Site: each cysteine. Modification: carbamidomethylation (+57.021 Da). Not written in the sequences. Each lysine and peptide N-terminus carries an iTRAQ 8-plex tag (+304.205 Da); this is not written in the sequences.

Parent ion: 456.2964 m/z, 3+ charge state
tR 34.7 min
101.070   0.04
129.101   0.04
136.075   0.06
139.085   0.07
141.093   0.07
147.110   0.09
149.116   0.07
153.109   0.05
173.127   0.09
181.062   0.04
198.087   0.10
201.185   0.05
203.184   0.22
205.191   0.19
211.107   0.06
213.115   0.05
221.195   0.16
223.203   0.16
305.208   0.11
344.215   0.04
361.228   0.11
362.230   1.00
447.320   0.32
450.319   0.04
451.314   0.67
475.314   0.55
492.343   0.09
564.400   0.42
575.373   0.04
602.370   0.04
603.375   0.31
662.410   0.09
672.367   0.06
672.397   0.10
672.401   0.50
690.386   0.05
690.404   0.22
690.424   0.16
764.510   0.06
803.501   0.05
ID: GLQSLLK
Reliability: confident
Modified residues: only the fixed ones; Calculated monoisotopic mass: 1365.8805 Da; Error: -9.6 ppm; Share of listed intensity explained: 60%; Bond coverage: 6 of 6; Precursor neutral mass: 1365.867 Da; Order not shown by the fragments: none
Fragment annotation:
mz,ion
101.070,imm(Q)
305.208,intact tag
362.230,b1
447.320,a2
451.314,y1
475.314,b2
564.400,y2
575.373,a3
603.375,b3
662.410,a4
672.397,b4-H2O
690.404,b4
764.510,y4
803.501,b5

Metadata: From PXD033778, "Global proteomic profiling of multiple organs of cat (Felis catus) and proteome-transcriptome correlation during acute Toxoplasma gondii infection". Sample source (organism): Felis catus. Conditions of this sample: time: 7 days post-infection. Protein digestion was performed with trypsin. The mass spectrometer was TripleTOF 5600.